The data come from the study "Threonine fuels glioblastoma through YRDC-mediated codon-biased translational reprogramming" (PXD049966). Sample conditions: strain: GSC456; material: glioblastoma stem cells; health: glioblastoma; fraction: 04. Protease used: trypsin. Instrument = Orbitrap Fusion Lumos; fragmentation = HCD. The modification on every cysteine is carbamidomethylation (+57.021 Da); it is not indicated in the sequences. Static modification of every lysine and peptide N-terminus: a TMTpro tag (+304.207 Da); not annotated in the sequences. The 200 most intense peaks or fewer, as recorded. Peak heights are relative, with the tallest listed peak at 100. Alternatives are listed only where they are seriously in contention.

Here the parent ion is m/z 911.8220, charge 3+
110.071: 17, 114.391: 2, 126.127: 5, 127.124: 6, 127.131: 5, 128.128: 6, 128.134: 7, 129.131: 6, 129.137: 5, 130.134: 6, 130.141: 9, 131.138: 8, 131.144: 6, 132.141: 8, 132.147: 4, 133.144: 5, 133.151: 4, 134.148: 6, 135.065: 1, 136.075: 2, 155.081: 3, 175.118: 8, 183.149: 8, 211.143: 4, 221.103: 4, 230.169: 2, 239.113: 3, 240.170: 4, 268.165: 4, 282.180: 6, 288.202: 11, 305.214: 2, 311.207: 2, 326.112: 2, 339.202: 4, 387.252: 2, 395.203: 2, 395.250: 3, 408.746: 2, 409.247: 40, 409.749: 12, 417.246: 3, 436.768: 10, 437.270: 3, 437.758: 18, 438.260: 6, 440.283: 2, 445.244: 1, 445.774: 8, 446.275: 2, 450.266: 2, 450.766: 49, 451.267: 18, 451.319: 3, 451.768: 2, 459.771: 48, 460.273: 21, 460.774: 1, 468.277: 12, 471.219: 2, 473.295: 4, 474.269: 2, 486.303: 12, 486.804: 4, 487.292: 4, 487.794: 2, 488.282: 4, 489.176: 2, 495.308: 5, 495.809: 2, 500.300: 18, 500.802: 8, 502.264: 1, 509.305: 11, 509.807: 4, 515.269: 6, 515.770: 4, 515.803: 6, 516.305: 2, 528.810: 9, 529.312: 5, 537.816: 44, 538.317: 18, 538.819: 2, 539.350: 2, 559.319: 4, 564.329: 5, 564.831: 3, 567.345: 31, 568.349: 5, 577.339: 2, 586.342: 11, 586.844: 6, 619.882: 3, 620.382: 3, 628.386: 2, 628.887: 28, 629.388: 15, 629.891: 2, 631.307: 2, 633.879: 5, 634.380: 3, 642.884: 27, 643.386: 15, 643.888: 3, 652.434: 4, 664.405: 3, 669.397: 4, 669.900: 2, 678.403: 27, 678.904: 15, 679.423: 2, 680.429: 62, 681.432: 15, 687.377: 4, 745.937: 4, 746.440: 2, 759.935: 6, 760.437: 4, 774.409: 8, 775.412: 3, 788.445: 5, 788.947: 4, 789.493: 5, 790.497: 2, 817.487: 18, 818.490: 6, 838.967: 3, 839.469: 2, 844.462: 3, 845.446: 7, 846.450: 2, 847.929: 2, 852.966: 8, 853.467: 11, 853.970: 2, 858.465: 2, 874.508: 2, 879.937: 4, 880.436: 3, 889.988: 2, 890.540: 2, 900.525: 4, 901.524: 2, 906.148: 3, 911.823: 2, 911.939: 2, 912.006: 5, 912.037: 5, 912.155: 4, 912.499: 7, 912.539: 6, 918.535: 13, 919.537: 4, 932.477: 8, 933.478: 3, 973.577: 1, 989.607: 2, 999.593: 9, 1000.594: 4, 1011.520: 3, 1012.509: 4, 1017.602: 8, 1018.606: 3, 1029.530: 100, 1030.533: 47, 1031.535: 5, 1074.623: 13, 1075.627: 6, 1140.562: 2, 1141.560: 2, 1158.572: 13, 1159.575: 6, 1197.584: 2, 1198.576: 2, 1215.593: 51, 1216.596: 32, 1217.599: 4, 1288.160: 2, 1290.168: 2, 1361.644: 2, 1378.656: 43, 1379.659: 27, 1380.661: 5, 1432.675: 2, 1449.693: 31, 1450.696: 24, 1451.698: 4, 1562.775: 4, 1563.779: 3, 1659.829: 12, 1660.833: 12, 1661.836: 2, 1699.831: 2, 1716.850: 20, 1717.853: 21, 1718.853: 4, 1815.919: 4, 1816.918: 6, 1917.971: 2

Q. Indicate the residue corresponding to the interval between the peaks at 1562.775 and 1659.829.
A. The separation is 97.054, consistent with proline (P) at residue mass 97.053.

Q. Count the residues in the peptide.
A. Residues: 23.

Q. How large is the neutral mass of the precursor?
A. The calculation (m/z − 1.00728) × 3 returns 2732.444 Da.

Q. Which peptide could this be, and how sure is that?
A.
  YVIHTVGPIAYGEPSASQAAELR (very strong)

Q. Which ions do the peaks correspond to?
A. 175.118 is y1, 288.202 is y2, 417.246 is y3, 488.282 is y4, 559.319 is y5, 687.377 is y6, 774.409 is y7, 845.446 is y8, 932.477 is y9, 1029.530 is y10, 515.269 is y10(2+), 1158.572 is y11, 1215.593 is y12, 1378.656 is y13, 1449.693 is y14, 1562.775 is y15, 1659.829 is y16, 1716.850 is y17, 1815.919 is y18, 468.277 is b1, 567.345 is b2, 680.429 is b3, 817.487 is b4, 409.247 is b4(2+), 918.535 is b5, 459.771 is b5(2+), 1017.602 is b6, 509.305 is b6(2+), 1074.623 is b7, 537.816 is b7(2+), 586.342 is b8(2+), 642.884 is b9(2+), 678.403 is b10(2+), 759.935 is b11(2+), 788.445 is b12(2+), 852.966 is b13(2+), 1011.520 is y10-18, 1012.509 is y10-17, 1140.562 is y11-18, 1197.584 is y12-18, 1198.576 is y12-17, 1432.675 is y14-17, 1699.831 is y17-17, 900.525 is b5-18, 450.766 is b5-18(2+), 999.593 is b6-18, 500.300 is b6-18(2+), 528.810 is b7-18(2+), 577.339 is b8-18(2+), 633.879 is b9-18(2+), 669.397 is b10-18(2+), 440.283 is a1, 539.350 is a2, 652.434 is a3, 789.493 is a4, 890.540 is a5, 989.607 is a6, 906.148 is prec-17(3+), 911.823 is prec(3+), 155.081 is int GP, 183.149 is int PI-28, 211.143 is int PI, 221.103 is int HT-18, 239.113 is int HT, 268.165 is int GPI, 282.180 is int PIA, 339.202 is int GPIA, 395.203 is int HTVG, 445.244 is int PIAY, 451.267 is int VIHT, 471.219 is int PSASQ, 502.264 is int PIAYG, 631.307 is int PIAYGE, 110.071 is imm H, 136.075 is imm Y, 305.214 is intact tag, 126.127 is tag reporter, 127.124 is tag reporter, 127.131 is tag reporter, 128.128 is tag reporter, 128.134 is tag reporter, 129.131 is tag reporter, 129.137 is tag reporter, 130.134 is tag reporter, 130.141 is tag reporter, 131.138 is tag reporter, 131.144 is tag reporter, 132.141 is tag reporter, 132.147 is tag reporter, 133.144 is tag reporter, 133.151 is tag reporter, 134.148 is tag reporter, 409.749 is b4(2+) iso1, 460.273 is b5(2+) iso1, 460.774 is b5(2+) iso2, 500.802 is b6-18(2+) iso1, 509.807 is b6(2+) iso1, 515.770 is y10(2+) iso1, 529.312 is b7-18(2+) iso1, 538.317 is b7(2+) iso1, 538.819 is b7(2+) iso2, 568.349 is b2 iso1, 586.844 is b8(2+) iso1, 634.380 is b9-18(2+) iso1, 643.386 is b9(2+) iso1, 643.888 is b9(2+) iso2, 669.900 is b10-18(2+) iso1, 678.904 is b10(2+) iso1, 681.432 is b3 iso1, 760.437 is b11(2+) iso1, 775.412 is y7 iso1, 788.947 is b12(2+) iso1, 790.497 is a4 iso1, 818.490 is b4 iso1, 846.450 is y8 iso1, 853.467 is b13(2+) iso1, 853.970 is b13(2+) iso2, 901.524 is b5-18 iso1, 919.537 is b5 iso1, 933.478 is y9 iso1, 1000.594 is b6-18 iso1, 1018.606 is b6 iso1, 1030.533 is y10 iso1, 1031.535 is y10 iso2, 1075.627 is b7 iso1, 1141.560 is y11-18 iso1, 1159.575 is y11 iso1, 1216.596 is y12 iso1, 1217.599 is y12 iso2, 1379.659 is y13 iso1, 1380.661 is y13 iso2, 1450.696 is y14 iso1, 1451.698 is y14 iso2, 1563.779 is y15 iso1, 1660.833 is y16 iso1, 1661.836 is y16 iso2, 1717.853 is y17 iso1, 1718.853 is y17 iso2, 1816.918 is y18 iso1

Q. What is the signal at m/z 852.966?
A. The annotation at m/z 852.966 is b13(2+), which stands for the first 13 residues (YVIHTVGPIAYGE), charge 2+.

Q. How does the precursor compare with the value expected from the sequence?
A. With a calculated m/z of 911.8225, the error comes to -0.6 ppm.